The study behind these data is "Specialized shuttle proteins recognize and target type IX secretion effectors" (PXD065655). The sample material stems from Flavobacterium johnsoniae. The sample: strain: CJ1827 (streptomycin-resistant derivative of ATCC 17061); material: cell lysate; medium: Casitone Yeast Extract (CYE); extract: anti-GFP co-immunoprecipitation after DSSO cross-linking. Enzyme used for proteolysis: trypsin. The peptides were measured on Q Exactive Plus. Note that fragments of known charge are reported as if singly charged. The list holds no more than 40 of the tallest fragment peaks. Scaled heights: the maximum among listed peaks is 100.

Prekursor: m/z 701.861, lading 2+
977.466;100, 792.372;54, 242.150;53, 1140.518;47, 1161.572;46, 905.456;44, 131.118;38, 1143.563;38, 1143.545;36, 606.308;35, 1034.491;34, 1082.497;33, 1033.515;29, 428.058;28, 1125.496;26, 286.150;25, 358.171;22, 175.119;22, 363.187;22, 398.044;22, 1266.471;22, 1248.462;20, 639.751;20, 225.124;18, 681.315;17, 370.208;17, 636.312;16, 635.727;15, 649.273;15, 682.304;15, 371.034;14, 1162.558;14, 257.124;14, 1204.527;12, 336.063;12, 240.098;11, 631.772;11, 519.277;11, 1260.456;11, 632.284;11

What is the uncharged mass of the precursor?
1401.707 Da. Working: subtract the proton mass 1.00728 from the m/z, then multiply by 2.

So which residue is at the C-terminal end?
K (lysine).

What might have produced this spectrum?
LQQQIE[+57.0215]SGVSEK (fairly confident)

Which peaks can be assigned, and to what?
b2-NH3+ 225.12; b2+ 242.15; y3+ 363.19; b3+ 370.21; y5+ 519.28; y6+ 606.31; y11-H2O++ 636.31; y7+ 792.37; y8+ 905.46; y9+ 1033.52; y10-H2O+ 1143.56; y10+ 1161.57

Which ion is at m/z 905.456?
Peak m/z 905.456 -> y8+: the last 8 residues (IESGVSEK), charge 1+.

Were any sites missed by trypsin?
There are none.

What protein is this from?
Uncharacterized conserved protein YbbC, DUF1343 family (SAMN05444388_102378, A0A1M5J472), residues 365 to 376.

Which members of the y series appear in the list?
y3, y5, y6, y7, y8, y9 and y10.